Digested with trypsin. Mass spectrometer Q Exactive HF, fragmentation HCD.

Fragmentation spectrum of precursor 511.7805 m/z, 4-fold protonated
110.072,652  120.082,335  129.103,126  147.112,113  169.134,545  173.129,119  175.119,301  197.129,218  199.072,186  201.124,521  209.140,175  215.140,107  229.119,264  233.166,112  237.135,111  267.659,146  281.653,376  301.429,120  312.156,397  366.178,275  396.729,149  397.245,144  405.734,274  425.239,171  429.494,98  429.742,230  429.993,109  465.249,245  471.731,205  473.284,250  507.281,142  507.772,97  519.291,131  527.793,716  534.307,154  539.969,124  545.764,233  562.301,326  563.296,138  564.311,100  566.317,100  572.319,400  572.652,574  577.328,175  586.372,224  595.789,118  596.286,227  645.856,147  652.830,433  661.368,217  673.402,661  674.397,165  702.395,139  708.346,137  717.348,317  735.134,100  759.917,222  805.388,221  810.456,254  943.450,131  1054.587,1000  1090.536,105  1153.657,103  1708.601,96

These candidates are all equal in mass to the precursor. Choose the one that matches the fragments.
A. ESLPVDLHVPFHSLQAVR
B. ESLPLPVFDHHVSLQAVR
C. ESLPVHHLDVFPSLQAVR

Option A.

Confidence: 99%
Identified fragments: 1054.587 y9 | 527.793 y9++ | 673.402 y6 | 110.072 immonium H | 572.652 y15+++ M+1 | 169.134 internal-PV-CO | 201.124 internal-SL | 572.319 y15+++ | 312.156 b3-H2O | 120.082 immonium F | 562.301 internal-PVDLH | 175.119 y1 | 366.178 internal-DLH | 405.734 y7++ | 229.119 internal-DL | 810.456 y7 | 473.284 y4 | 465.249 internal-VDLH | 586.372 y5 | 759.917 y13++ | 197.129 internal-PV | 661.368 internal-PVDLHV | 199.072 b2-H2O | 209.140 internal-HV-CO | 577.328 y10++ | 425.239 internal-LPVD | 396.729 y7-H2O++ | 645.856 y11++ | 397.245 internal-SLPV | 507.281 precursor-H2O++++ | 702.395 y12++ | 539.969 y14+++ | 173.129 internal-SL-CO | 237.135 internal-HV | 1153.657 y10 | 429.494 y15++++